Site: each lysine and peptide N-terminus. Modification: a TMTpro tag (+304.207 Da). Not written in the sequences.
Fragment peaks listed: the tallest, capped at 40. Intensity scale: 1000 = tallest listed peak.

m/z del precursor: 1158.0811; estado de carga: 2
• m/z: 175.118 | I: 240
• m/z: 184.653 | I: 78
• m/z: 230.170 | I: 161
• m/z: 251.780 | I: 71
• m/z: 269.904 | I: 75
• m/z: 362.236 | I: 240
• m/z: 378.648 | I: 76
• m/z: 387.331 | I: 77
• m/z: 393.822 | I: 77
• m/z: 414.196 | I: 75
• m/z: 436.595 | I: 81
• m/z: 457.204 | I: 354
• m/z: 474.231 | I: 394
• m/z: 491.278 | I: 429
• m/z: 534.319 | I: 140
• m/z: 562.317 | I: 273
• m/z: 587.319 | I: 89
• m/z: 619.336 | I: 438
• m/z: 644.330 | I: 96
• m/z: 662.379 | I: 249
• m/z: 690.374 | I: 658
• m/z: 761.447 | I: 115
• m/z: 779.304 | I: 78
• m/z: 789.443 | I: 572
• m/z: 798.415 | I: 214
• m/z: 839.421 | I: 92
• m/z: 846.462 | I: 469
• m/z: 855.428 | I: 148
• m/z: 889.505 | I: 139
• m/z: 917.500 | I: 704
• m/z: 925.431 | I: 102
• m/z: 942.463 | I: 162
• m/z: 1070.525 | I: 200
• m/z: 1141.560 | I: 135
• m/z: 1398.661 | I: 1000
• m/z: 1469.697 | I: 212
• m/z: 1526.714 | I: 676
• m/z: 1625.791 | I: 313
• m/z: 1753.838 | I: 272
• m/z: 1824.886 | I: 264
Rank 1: GEAGAVGAP[Oxidation]GSAGASGPGGLP[Oxidation]GER
ID confidence: 0.70
Ions assigned:
• m/z: 175.118 | I: 240 = y_1
• m/z: 184.653 | I: 78 = ?
• m/z: 230.170 | I: 161 = ?
• m/z: 251.780 | I: 71 = ?
• m/z: 269.904 | I: 75 = ?
• m/z: 362.236 | I: 240 = b_1
• m/z: 378.648 | I: 76 = ?
• m/z: 387.331 | I: 77 = ?
• m/z: 393.822 | I: 77 = ?
• m/z: 414.196 | I: 75 = ?
• m/z: 436.595 | I: 81 = ?
• m/z: 457.204 | I: 354 = y_4-NH3
• m/z: 474.231 | I: 394 = y_4
• m/z: 491.278 | I: 429 = b_2
• m/z: 534.319 | I: 140 = a_3
• m/z: 562.317 | I: 273 = b_3
• m/z: 587.319 | I: 89 = y_5
• m/z: 619.336 | I: 438 = b_4
• m/z: 644.330 | I: 96 = y_6
• m/z: 662.379 | I: 249 = a_5
• m/z: 690.374 | I: 658 = b_5
• m/z: 761.447 | I: 115 = a_6
• m/z: 779.304 | I: 78 = ?
• m/z: 789.443 | I: 572 = b_6
• m/z: 798.415 | I: 214 = y_8
• m/z: 839.421 | I: 92 = ?
• m/z: 846.462 | I: 469 = b_7
• m/z: 855.428 | I: 148 = y_9
• m/z: 889.505 | I: 139 = a_8
• m/z: 917.500 | I: 704 = b_8
• m/z: 925.431 | I: 102 = y_10-NH3
• m/z: 942.463 | I: 162 = y_10
• m/z: 1070.525 | I: 200 = y_12
• m/z: 1141.560 | I: 135 = y_13
• m/z: 1398.661 | I: 1000 = y_16
• m/z: 1469.697 | I: 212 = y_17
• m/z: 1526.714 | I: 676 = y_18
• m/z: 1625.791 | I: 313 = y_19
• m/z: 1753.838 | I: 272 = y_21
• m/z: 1824.886 | I: 264 = y_22

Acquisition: The specimen is from Mus musculus. The sample: strain: C57BL/6J; genotype: wild type; mixed in run: ages 6, 15, 24 and 30 months. Protease for the digest: trypsin. Spectra from Orbitrap Fusion Lumos.